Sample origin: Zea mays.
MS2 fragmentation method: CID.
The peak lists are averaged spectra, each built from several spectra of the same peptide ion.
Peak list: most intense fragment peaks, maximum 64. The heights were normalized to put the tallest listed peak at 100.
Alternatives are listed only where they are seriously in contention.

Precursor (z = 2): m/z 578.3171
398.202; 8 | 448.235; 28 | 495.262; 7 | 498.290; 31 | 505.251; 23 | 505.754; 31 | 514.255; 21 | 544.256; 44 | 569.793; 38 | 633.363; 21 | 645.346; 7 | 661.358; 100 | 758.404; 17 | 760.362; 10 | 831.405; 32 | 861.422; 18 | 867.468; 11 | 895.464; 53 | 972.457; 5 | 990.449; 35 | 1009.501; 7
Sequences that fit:
  RVEIYPHNK (confidence 99%)
Formula: C52H82N16O14; Calculated mass: 1154.6196 Da; Share of listed intensity explained: 63%; Order not shown by the fragments: R1-I4
Assigned peaks: 661.358 b5, 895.464 b7, 569.793 parent-NH3^2, 498.290 b4, 448.235 b7^2, 505.251 b8^2, 633.363 a5, 758.404 b6, 867.468 a7, 398.202 y3, 495.262 y4, 1009.501 b8